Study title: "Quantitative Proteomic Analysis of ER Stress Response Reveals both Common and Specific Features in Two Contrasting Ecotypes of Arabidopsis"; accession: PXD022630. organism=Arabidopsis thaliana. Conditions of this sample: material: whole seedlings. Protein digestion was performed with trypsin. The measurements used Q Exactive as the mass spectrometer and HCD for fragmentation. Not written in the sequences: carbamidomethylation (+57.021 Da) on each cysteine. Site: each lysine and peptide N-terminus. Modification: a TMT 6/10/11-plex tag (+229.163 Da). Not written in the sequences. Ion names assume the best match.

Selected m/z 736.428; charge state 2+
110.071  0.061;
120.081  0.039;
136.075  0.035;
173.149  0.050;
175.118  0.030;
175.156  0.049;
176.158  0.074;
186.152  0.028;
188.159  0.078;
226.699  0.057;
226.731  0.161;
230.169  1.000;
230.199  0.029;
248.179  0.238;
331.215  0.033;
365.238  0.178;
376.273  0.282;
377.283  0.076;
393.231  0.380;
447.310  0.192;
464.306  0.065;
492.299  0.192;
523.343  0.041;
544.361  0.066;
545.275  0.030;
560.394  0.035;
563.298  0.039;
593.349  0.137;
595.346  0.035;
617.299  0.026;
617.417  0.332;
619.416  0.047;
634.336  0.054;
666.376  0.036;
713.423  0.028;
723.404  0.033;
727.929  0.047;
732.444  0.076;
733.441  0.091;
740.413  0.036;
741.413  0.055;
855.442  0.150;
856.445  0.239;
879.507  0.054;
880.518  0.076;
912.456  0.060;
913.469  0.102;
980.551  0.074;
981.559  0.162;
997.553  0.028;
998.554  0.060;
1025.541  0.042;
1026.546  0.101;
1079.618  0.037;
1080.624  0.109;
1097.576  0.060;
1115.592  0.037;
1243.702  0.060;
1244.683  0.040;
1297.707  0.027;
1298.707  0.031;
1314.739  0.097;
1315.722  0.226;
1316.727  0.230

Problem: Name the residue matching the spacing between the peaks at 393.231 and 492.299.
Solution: The interval measures 99.068 and matches valine (V), residue mass 99.068.

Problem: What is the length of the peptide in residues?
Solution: Residue count: 9.

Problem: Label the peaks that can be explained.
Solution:
120.081 → F immonium
136.075 → Y immonium
230.169 → whole tag
365.238 → a1
376.273 → y1
377.283 → y1 M+1
393.231 → b1
447.310 → y2
464.306 → a2
492.299 → b2
560.394 → y3
593.349 → b3
617.417 → y4
732.444 → y5
740.413 → b4
855.442 → b5
879.507 → y6
912.456 → b6
980.551 → y7
997.553 → a7
1025.541 → b7
1079.618 → y8

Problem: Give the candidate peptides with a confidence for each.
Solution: YVTFDGLAK
Match confidence: confident, 99%

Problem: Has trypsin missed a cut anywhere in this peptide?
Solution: It has none.

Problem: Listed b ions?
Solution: b1, b2, b3, b4, b5, b6 and b7.